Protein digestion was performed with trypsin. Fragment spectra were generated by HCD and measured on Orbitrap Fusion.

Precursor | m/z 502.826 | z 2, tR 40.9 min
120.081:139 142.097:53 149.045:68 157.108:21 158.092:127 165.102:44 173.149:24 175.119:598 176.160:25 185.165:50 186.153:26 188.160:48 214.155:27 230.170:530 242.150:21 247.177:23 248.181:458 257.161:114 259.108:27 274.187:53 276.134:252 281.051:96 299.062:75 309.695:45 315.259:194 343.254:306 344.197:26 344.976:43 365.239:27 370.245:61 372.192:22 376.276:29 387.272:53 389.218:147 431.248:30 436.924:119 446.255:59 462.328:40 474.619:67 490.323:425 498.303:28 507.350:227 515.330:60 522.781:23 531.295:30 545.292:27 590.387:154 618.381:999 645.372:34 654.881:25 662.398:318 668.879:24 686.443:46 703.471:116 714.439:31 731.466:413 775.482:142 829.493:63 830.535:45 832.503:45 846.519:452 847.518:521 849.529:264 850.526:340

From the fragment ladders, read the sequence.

For precursor m/z 502.826 and charge 2+: neutral mass 1003.637 Da.

y ladder, starting at 19.018 for water plus a proton, read from the C-terminus:
y1 175.119: +156.101 = R
y2 274.187: +99.068 = V
y3 387.272: +113.085 = L/I
y(n) 515.330: +128.058 = possibly Q, or A + G
y(n) 662.398: +147.068 = F
The whole peptide (MH+) lies 342.25 above the last y ion, matching L/I with the terminal +229.16

Reading the b ions from the N-terminus, with a proton (1.007) as the start:
b1 343.254: +342.247 = L/I with the terminal +229.16
b2 490.323: +147.069 = F
b(n) 618.381: +128.058 = possibly Q, or A + G
b(n) 731.466: +113.085 = L/I
b(n) 830.535: +99.069 = V
Beyond the last b ion, up to the whole peptide (MH+, less water): 156.10 = R

From these steps alone: (+229.16)-LF[128.058]LVR. L = Leu or Ile.

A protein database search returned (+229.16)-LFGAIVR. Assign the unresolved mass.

128.058 Da is GA, whose residues add up to 128.059.
The whole peptide comes to 1003.638 Da, against 1003.637 measured.

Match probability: 90%
Fragment annotation:
ion	m/z
immonium F	120.081
y1-H2O	157.108
y1-NH3	158.092
y1	175.119
whole tag	230.170
internal GAI	242.150
y2-NH3	257.161
y2	274.187
internal FGA	276.134
a1	315.259
b1	343.254
y3-NH3	370.245
y3	387.272
internal FGAI	389.218
a2	462.328
b2	490.323
y5-NH3	498.303
y5	515.330
a4	590.387
b4	618.381
y6-NH3	645.372
y6	662.398
a5	703.471
b5	731.466
b6	830.535